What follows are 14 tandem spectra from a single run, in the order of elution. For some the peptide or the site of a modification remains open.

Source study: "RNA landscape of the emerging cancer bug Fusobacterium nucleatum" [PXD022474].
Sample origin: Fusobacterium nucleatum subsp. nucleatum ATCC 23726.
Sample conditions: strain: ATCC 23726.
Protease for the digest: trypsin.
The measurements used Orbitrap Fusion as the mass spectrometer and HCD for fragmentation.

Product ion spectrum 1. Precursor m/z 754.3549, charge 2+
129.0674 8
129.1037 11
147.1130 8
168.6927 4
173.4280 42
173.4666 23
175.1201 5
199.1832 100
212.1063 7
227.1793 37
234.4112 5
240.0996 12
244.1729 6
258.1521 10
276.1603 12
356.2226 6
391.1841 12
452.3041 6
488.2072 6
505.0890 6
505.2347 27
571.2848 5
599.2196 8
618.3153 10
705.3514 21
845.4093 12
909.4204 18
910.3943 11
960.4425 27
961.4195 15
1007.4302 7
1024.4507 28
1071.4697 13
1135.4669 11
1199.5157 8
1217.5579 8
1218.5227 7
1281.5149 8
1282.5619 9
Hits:
- LIEQN(deam)GM(ox)SLNDEK: highly likely
Share of listed intensity explained: 64%; From protein: Tyrosine--tRNA ligase (tyrS, Q8RH57); Protein's organism: Fusobacterium nucleatum; Residues whose order the peaks leave open: G6-M7
Peaks accounted for: a2 = 199.1832 | b2 = 227.1793 | y9 = 1024.4507 | y9-CH4SO = 960.4425 | y4 = 505.2347 | y6 = 705.3514 | y8 = 909.4204 | y2 = 276.1603 | y8-CH4SO = 845.4093 | y3 = 391.1841 | y1-H2O = 129.1037 | y10-NH3 = 1135.4669 | y5 = 618.3153 | y2-H2O = 258.1521 | y1 = 147.1130 | y11 = 1281.5149 | y9-NH3 = 1007.4302 | y4-NH3 = 488.2072 | b3 = 356.2226

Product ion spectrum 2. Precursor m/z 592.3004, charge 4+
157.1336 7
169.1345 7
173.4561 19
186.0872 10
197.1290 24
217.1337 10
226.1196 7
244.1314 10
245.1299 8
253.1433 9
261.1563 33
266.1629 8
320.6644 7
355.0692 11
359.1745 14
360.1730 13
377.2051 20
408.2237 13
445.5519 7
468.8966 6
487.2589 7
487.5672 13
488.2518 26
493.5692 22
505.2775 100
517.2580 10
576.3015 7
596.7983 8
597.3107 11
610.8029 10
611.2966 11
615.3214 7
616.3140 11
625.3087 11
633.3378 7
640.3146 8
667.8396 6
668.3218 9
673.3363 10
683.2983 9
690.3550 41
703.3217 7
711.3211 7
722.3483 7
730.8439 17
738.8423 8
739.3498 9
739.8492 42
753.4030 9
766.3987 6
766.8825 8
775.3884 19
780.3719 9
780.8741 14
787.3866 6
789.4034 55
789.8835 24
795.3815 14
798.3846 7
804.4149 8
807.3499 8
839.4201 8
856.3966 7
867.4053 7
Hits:
- (ac)-LGYQHKWAGHNSGVVGQPFNK: about even
Peaks accounted for: y4 = 505.2775 | precursor+++ = 789.4034 | b13++ = 739.8492 | y6 = 690.3550 | y2 = 261.1563 | y4-NH3 = 488.2518 | b13+++ = 493.5692 | b13-H2O++ = 730.8439 | b14-NH3++ = 780.8741 | internal-PFN = 359.1745 | y3 = 408.2237 | y5-NH3 = 616.3140 | y6-NH3 = 673.3363 | b10++ = 610.8029 | y2-NH3 = 244.1314 | internal-GQ = 186.0872 | internal-PF-CO = 217.1337 | y4++ = 253.1433 | b14-H2O++ = 780.3719 | internal-PF = 245.1299 | internal-HK = 266.1629 | b11+++ = 445.5519 | internal-QP = 226.1196 | y5 = 633.3378

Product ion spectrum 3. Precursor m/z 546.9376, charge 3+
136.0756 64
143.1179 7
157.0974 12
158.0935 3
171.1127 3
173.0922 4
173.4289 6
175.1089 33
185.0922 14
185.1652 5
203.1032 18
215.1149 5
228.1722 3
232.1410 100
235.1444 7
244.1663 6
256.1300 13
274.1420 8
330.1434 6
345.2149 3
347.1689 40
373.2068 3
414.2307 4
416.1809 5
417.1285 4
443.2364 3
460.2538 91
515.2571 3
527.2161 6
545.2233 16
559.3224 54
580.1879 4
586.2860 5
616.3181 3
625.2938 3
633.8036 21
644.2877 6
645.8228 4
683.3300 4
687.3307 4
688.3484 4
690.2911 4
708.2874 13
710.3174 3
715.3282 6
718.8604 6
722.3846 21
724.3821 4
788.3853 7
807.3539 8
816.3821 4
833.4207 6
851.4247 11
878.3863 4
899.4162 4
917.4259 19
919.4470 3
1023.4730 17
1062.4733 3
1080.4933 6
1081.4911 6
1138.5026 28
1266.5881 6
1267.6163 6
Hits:
- TTAVKDGDEYVLN(deam)GR: almost certain
Share of listed intensity explained: 81%; From protein: Acyl-CoA dehydrogenase, C-terminal domain protein (acdA, D5REL3); Protein's organism: Fusobacterium nucleatum; Residues whose order the peaks leave open: G7-D8, G14-R15
Peaks accounted for: y2 = 232.1410 | y4 = 460.2538 | immonium Y = 136.0756 | y5 = 559.3224 | y3 = 347.1689 | a2 = 175.1089 | y10 = 1138.5026 | y6 = 722.3846 | y11++ = 633.8036 | b9 = 917.4259 | b2 = 203.1032 | y9 = 1023.4730 | b2-H2O = 185.0922 | b3-H2O = 256.1300 | y7 = 851.4247 | b3 = 274.1420 | internal-AV-CO = 143.1179 | b8 = 788.3853 | y13++ = 718.8604 | b10 isotope = 1081.4911 | b10 = 1080.4933 | y11 = 1266.5881 | y7-H2O = 833.4207 | y3-NH3 = 330.1434 | y2-NH3 = 215.1149 | internal-KDGD = 416.1809 | y12++ = 683.3300 | b9-H2O = 899.4162 | internal-DGDE = 417.1285 | internal-TA = 173.0922 | b6 = 616.3181 | internal-VK = 228.1722 | y11-NH3++ = 625.2938 | a4 = 345.2149 | y1-NH3 = 158.0935 | internal-AV = 171.1127 | b10-H2O = 1062.4733 | b4 = 373.2068

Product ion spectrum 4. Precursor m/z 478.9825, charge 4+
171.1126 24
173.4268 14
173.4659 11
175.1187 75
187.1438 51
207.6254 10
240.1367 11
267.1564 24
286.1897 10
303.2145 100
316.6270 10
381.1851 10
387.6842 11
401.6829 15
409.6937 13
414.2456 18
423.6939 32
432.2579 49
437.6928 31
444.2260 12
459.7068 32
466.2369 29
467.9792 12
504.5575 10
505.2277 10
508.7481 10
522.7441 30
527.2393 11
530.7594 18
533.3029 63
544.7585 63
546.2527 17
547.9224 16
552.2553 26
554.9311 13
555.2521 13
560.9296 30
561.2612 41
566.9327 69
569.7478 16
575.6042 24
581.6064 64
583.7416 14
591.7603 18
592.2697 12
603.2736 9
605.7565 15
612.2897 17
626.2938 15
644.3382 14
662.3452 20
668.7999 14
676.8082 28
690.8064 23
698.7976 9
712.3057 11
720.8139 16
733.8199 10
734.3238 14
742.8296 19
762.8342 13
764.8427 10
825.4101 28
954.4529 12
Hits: unknown

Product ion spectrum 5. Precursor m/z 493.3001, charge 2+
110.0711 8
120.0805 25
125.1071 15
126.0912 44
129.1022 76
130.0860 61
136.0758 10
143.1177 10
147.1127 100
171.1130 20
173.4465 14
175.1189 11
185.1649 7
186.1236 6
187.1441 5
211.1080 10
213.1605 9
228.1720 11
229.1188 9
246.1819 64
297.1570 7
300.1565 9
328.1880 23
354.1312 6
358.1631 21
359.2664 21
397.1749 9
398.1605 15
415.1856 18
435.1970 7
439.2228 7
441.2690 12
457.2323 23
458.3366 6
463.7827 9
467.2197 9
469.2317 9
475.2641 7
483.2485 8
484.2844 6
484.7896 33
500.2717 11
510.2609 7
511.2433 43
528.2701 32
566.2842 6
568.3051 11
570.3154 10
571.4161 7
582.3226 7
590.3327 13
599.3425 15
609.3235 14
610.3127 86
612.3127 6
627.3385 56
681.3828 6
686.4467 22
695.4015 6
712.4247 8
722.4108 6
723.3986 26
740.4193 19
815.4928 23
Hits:
- (ac)-KEDIVIVK: highly likely
Share of listed intensity explained: 77%; From protein: Oxidoreductase, 2-nitropropane dioxygenase family protein (HMPREF0397_0307, D5RAS2); Protein's organism: Fusobacterium nucleatum; Residues whose order the peaks leave open: none
Peaks accounted for: y1 = 147.1127 | b5-NH3 = 610.3127 | y1-H2O = 129.1022 | y2 = 246.1819 | y1-NH3 = 130.0860 | b5 = 627.3385 | b4-NH3 = 511.2433 | precursor-NH3++ = 484.7896 | b4 = 528.2701 | b6-NH3 = 723.3986 | internal-EDIV = 457.2323 | y7 = 815.4928 | internal-DIV = 328.1880 | y6 = 686.4467 | y3 = 359.2664 | internal-EDI = 358.1631 | b1 = 171.1130 | b6 = 740.4193 | b3 = 415.1856 | a5 = 599.3425 | b3-NH3 = 398.1605 | b5-H2O = 609.3235 | internal-DIVI = 441.2690 | y2-H2O = 228.1720 | a4 = 500.2717 | a1 = 143.1177 | internal-DI = 229.1188 | internal-IV = 213.1605 | b3-H2O = 397.1749 | b2 = 300.1565 | a6 = 712.4247 | y5 = 571.4161 | internal-IV-CO = 185.1649 | b4-H2O = 510.2609 | y4 = 458.3366 | b6-H2O = 722.4108

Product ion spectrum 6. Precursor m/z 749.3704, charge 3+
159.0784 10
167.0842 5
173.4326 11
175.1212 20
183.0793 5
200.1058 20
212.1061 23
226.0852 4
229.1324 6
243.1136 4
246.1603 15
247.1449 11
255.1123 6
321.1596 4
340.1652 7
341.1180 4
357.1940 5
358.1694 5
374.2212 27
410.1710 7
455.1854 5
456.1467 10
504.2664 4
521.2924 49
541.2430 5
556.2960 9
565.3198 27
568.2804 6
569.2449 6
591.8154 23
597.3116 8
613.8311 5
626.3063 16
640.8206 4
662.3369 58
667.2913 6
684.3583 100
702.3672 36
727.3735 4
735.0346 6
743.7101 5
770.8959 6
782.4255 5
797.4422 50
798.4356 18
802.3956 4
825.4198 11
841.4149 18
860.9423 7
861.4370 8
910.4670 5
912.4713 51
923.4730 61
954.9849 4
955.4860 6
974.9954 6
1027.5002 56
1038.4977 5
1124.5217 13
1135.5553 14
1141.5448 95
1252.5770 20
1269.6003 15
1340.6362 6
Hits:
- DREVTPAWRPN(deam)GSVDVQYR: highly likely
Share of listed intensity explained: 28%; From protein: Major outer membrane protein (PSR69_01765, A0AAX3MBK8); Protein's organism: Fusobacterium nucleatum; Residues whose order the peaks leave open: D1-W8, G12-D15, V16-Q17
Peaks accounted for: y8 = 923.4730 | b11++ = 662.3369 | b18-H2O++ = 1027.5002 | y4 = 565.3198 | y1 = 175.1212 | b15++ = 841.4149 | y10 = 1135.5553 | b9++ = 556.2960 | b8 = 955.4860 | y10++ = 568.2804 | b2-NH3 = 255.1123 | y9 = 1038.4977 | precursor-NH3+++ = 743.7101 | b17++ = 954.9849 | y2-NH3 = 321.1596

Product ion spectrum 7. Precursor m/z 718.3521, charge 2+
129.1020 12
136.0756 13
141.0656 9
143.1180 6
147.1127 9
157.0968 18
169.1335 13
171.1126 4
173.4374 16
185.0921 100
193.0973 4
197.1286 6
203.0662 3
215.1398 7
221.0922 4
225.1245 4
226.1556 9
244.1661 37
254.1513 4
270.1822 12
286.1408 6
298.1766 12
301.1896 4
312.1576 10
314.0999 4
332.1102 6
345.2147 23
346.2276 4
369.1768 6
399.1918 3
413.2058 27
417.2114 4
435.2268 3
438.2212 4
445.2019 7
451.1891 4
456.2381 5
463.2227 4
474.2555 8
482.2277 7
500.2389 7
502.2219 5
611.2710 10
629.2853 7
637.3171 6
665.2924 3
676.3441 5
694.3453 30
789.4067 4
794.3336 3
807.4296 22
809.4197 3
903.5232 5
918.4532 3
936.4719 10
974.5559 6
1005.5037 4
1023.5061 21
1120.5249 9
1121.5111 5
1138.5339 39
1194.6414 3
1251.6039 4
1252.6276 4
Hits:
- (+26)-TGIDSELGYETPK: highly likely
Share of listed intensity explained: 77%; From protein: SH3b domain-containing protein (HMPREF0397_0745, D5RC10); Protein's organism: Fusobacterium nucleatum; Residues whose order the peaks leave open: T1-G2
Peaks accounted for: b2 = 185.0921 | y10 = 1138.5339 | y2 = 244.1661 | y6 = 694.3453 | b4 = 413.2058 | y3 = 345.2147 | y7 = 807.4296 | y9 = 1023.5061 | a2 = 157.0968 | immonium Y = 136.0756 | a3 = 270.1822 | y1-H2O = 129.1020 | b3 = 298.1766 | y8 = 936.4719 | b6-H2O = 611.2710 | y1 = 147.1127 | y2-H2O = 226.1556 | y10-H2O = 1120.5249 | y4 = 474.2555 | b5-H2O = 482.2277 | b6 = 629.2853 | b5 = 500.2389 | y5 = 637.3171 | internal-DSE = 332.1102 | internal-GID = 286.1408 | internal-GI-CO = 143.1180 | y10-NH3 = 1121.5111 | y9-H2O = 1005.5037 | y11 = 1251.6039 | internal-DSE-H2O = 314.0999 | internal-GY-CO = 193.0973 | internal-GY = 221.0922 | y7-H2O = 789.4067 | internal-GI = 171.1126 | internal-ELGY = 463.2227 | y8-H2O = 918.4532 | internal-DS = 203.0662

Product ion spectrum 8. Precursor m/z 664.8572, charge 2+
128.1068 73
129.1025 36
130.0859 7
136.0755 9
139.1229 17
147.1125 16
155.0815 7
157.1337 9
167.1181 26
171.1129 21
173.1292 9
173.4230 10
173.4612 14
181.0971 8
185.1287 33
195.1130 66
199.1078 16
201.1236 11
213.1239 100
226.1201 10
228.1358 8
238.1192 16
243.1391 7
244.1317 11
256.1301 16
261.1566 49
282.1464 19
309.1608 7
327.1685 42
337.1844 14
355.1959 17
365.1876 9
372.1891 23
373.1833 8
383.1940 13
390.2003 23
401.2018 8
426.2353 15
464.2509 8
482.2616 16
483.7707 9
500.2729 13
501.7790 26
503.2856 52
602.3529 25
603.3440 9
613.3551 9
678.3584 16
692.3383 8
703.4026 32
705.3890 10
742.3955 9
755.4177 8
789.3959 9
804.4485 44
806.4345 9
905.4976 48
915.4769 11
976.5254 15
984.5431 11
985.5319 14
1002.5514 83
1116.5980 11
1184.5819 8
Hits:
- (ac)-LGNPTTTVLENK: highly likely
Share of listed intensity explained: 71%; From protein: L-methionine gamma-lyase (FN1419, Q8RDT4); Protein's organism: Fusobacterium nucleatum; Residues whose order the peaks leave open: L1-G2
Peaks accounted for: b2 = 213.1239 | y9 = 1002.5514 | a1 = 128.1068 | b2-H2O = 195.1130 | y4 = 503.2856 | y2 = 261.1566 | y8 = 905.4976 | y7 = 804.4485 | b3 = 327.1685 | y1-H2O = 129.1025 | a2 = 185.1287 | y6 = 703.4026 | y9++ = 501.7790 | y5 = 602.3529 | y3 = 390.2003 | y3-H2O = 372.1891 | internal-PT-CO = 171.1129 | internal-PT = 199.1078 | y1 = 147.1125 | y9-NH3 = 985.5319 | internal-PTTTV = 500.2729 | internal-TV = 201.1236 | y10 = 1116.5980 | y2-NH3 = 244.1317 | y9-H2O = 984.5431 | internal-PTTTVL = 613.3551 | internal-TV-CO = 173.1292 | internal-PTTT = 401.2018 | internal-PT-H2O = 181.0971 | b3-H2O = 309.1608 | y1-NH3 = 130.0859

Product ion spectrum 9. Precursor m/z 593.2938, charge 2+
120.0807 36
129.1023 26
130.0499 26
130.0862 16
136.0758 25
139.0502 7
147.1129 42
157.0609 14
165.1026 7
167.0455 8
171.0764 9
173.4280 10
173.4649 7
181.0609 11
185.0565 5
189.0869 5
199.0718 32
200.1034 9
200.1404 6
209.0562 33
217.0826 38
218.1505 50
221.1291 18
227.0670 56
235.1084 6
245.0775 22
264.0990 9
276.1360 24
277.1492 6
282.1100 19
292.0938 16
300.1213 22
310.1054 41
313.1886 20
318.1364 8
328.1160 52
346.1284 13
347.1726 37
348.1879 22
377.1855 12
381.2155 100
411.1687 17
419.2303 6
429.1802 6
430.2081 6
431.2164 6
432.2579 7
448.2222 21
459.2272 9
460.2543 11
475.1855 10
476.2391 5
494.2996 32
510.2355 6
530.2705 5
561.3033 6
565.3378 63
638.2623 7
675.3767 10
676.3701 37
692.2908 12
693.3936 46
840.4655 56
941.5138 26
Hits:
- (ac)-DSTFQAIYAK: highly likely
Share of listed intensity explained: 71%; From protein: N-acetyl sugar amidotransferase (HMPREF0397_1941, D5RFF6); Protein's organism: Fusobacterium nucleatum; Residues whose order the peaks leave open: D1-S2
Peaks accounted for: y3 = 381.2155 | y5 = 565.3378 | b2-H2O = 227.0670 | y7 = 840.4655 | b3-H2O = 328.1160 | y2 = 218.1505 | y6 = 693.3936 | y1 = 147.1129 | a2 = 217.0826 | y6-NH3 = 676.3701 | internal-FQA = 347.1726 | immonium F = 120.0807 | y4 = 494.2996 | y1-H2O = 129.1023 | a1 = 130.0499 | y8 = 941.5138 | immonium Y = 136.0758 | internal-FQ = 276.1360 | b2 = 245.0775 | internal-TFQA = 448.2222 | internal-QAI = 313.1886 | y1-NH3 = 130.0862 | b3 = 346.1284 | b6 = 692.2908 | internal-TFQ = 377.1855 | internal-FQAI = 460.2543 | b4-H2O = 475.1855 | internal-QA = 200.1034 | internal-ST-H2O = 171.0764 | internal-AIYA = 419.2303 | y2-H2O = 200.1404 | internal-YA = 235.1084 | internal-ST = 189.0869

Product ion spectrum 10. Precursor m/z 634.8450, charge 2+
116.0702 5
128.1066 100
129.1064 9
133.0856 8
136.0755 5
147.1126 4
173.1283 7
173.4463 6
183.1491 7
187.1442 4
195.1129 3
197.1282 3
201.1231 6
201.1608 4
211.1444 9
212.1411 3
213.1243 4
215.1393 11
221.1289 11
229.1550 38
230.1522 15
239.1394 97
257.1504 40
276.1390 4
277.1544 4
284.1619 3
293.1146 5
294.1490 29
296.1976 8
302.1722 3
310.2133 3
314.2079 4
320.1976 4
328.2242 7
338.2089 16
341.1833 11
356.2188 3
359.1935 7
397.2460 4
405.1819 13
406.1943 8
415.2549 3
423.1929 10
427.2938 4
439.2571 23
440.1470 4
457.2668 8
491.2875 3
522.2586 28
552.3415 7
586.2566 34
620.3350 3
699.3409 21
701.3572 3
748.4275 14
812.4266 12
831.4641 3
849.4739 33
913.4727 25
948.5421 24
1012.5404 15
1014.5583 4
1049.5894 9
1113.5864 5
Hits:
- (ac)-ITVTLIYEM(ox)K: highly likely
Share of listed intensity explained: 87%; From protein: Acetyl-CoA C-acetyltransferase (atoB, D5RE94); Protein's organism: Fusobacterium nucleatum; Residues whose order the peaks leave open: none
Peaks accounted for: a1 = 128.1066 | b2-H2O = 239.1394 | b2 = 257.1504 | a2 = 229.1550 | y4 = 586.2566 | y7-CH4SO = 849.4739 | y2 = 294.1490 | y4-CH4SO = 522.2586 | y7 = 913.4727 | y8-CH4SO = 948.5421 | b4-H2O = 439.2571 | y5 = 699.3409 | b3-H2O = 338.2089 | y8 = 1012.5404 | y2-CH4SO = 230.1522 | y6-CH4SO = 748.4275 | y3-H2O = 405.1819 | y6 = 812.4266 | internal-TL = 215.1393 | y3 = 423.1929 | y9-CH4SO = 1049.5894 | internal-VTL-H2O = 296.1976 | b4 = 457.2668 | y3-CH4SO = 359.1935 | a3 = 328.2242 | internal-TV-CO = 173.1283 | b5-H2O = 552.3415 | internal-TV = 201.1231 | y9 = 1113.5864 | internal-YE = 293.1146 | immonium Y = 136.0755 | internal-YEM(ox) = 440.1470 | internal-TL-CO = 187.1442 | internal-IY = 277.1544 | internal-VTLI = 427.2938 | y1 = 147.1126 | y2-H2O = 276.1390 | internal-VTL = 314.2079 | internal-TLIY = 491.2875 | internal-TVT = 302.1722 | b3 = 356.2188 | internal-TL-H2O = 197.1282 | internal-TVT-H2O = 284.1619 | internal-TVTL = 415.2549

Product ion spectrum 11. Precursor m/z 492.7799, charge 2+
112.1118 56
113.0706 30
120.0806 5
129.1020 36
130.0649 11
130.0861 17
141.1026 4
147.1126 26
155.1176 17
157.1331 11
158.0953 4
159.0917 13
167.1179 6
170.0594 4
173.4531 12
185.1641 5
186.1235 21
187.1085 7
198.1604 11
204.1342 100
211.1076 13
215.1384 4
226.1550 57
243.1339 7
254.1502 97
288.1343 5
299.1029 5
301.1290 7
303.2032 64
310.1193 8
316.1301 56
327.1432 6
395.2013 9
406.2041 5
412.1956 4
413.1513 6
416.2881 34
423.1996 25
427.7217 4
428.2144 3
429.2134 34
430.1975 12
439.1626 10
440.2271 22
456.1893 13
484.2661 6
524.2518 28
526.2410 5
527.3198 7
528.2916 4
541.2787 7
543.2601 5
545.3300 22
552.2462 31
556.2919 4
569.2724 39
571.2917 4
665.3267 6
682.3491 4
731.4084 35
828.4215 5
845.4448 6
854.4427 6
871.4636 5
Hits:
- (+26)-INWEIVGK: highly likely
Share of listed intensity explained: 76%; From protein: YARHG domain-containing protein (HMPREF0397_1238, D5RDF3); Protein's organism: Fusobacterium nucleatum; Residues whose order the peaks leave open: none
Peaks accounted for: y2 = 204.1342 | b2 = 254.1502 | y3 = 303.2032 | a2 = 226.1550 | internal-WE = 316.1301 | a1 = 112.1118 | b4 = 569.2724 | y1-H2O = 129.1020 | y6 = 731.4084 | y4 = 416.2881 | internal-WEI = 429.2134 | b4-NH3 = 552.2462 | y1 = 147.1126 | b3-NH3 = 423.1996 | y5 = 545.3300 | b3 = 440.2271 | y2-H2O = 186.1235 | y1-NH3 = 130.0861 | immonium W = 159.0917 | internal-NW = 301.1290 | internal-EI = 243.1339 | y5-H2O = 527.3198 | y2-NH3 = 187.1085 | a4 = 541.2787 | b5-NH3 = 665.3267 | y7 = 845.4448 | precursor-NH3++ = 484.2661 | internal-WE-CO = 288.1343 | internal-NWEI = 543.2601 | y7-NH3 = 828.4215 | internal-EI-CO = 215.1384 | b5 = 682.3491

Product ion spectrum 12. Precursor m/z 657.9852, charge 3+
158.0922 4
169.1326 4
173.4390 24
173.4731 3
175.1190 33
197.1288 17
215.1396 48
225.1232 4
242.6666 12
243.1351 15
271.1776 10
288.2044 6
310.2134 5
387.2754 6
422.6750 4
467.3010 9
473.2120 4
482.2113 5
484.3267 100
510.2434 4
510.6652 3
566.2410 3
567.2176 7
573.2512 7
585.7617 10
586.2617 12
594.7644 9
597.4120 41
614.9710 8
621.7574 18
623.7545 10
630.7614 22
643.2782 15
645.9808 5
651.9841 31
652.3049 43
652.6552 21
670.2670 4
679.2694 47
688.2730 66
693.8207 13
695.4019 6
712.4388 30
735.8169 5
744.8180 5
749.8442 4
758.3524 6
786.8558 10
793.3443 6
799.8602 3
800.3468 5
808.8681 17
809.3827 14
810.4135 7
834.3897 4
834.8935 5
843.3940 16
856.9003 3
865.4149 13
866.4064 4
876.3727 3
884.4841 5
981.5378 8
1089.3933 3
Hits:
- ELLTEYGFPGDDIPVIR with a calcium ion in place of two protons (+37.947 Da) (unlocalised): highly likely
From protein: Elongation factor Tu (tuf, Q8R603); Protein's organism: Fusobacterium nucleatum
Peaks accounted for: y4 = 484.3267 | a2 = 215.1396 | precursor-NH3+++ = 652.3049 | y5 = 597.4120 | y1 = 175.1190 | precursor-H2O+++ = 651.9841 | y6 = 712.4388 | y14++ = 808.8681 | internal-PV = 197.1288 | b2 = 243.1351 | y15++ = 865.4149 | y4++ = 242.6666 | y2-NH3 = 271.1776 | y4-NH3 = 467.3010 | y16+++ = 614.9710 | y9 = 981.5378 | y3 = 387.2754 | y13++ = 758.3524 | y2 = 288.2044 | y8 = 884.4841 | internal-IPV = 310.2134 | internal-PV-CO = 169.1326 | y1-NH3 = 158.0922 | b2-H2O = 225.1232 | y15-NH3++ = 856.9003 | y14-H2O++ = 799.8602

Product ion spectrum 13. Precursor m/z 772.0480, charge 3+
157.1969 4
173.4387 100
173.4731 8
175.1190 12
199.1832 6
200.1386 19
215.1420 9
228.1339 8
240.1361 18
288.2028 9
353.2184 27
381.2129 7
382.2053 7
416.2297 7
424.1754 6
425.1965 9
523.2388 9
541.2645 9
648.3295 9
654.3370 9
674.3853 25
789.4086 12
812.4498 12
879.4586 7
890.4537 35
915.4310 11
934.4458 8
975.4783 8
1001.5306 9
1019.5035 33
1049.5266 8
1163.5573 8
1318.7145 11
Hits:
- M(ox)TDFDKLTLNVETDGSIEIR selected as M+1: highly likely
Share of listed intensity explained: 30%; From protein: DNA-directed RNA polymerase subunit alpha (rpoA, Q8RE44); Protein's organism: Fusobacterium nucleatum; Residues whose order the peaks leave open: M1-L9, N10-V11, G15-E18
Peaks accounted for: y8 = 890.4537 | y9 = 1019.5035 | y6 = 674.3853 | y1 = 175.1190 | y7 = 789.4086 | b7-H2O++ = 425.1965 | b9++ = 541.2645 | y2 = 288.2028

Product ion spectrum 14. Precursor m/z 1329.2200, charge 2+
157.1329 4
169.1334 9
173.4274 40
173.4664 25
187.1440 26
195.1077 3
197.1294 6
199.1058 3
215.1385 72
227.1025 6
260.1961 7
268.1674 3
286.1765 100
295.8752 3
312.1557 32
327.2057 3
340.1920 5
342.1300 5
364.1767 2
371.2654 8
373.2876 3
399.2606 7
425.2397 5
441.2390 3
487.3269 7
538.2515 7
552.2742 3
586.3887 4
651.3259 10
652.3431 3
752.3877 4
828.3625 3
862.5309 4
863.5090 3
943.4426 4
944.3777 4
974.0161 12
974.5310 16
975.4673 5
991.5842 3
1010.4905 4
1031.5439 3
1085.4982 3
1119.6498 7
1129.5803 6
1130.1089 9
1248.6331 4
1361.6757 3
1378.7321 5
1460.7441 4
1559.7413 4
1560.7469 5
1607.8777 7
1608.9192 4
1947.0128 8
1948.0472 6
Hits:
- TLAIPVDPELTEEEKEYIVNILK selected as M+1: almost certain
Share of listed intensity explained: 62%; From protein: DegT/DnrJ/EryC1/StrS aminotransferase family protein (degT, D5RFH1); Protein's organism: Fusobacterium nucleatum; Residues whose order the peaks leave open: T1-L2, P5-V6, P8-L10, T11-K15, Y17-I18, L22-K23
Peaks accounted for: b3 = 286.1765 | b2 = 215.1385 | internal-PVD = 312.1557 | a2 = 187.1440 | y16++ = 974.0161 | y16 = 1947.0128 | a4 = 371.2654 | internal-PVDPE = 538.2515 | y4 = 487.3269 | y13 = 1607.8777 | b4 = 399.2606 | y2 = 260.1961 | internal-PE = 227.1025 | b2-H2O = 197.1294 | y19++ = 1129.5803 | internal-DPE = 342.1300 | internal-IPVD = 425.2397 | y5 = 586.3887 | y7 = 862.5309 | y17++ = 1031.5439 | y8 = 991.5842 | b3-H2O = 268.1674 | y3 = 373.2876 | internal-PE-CO = 199.1058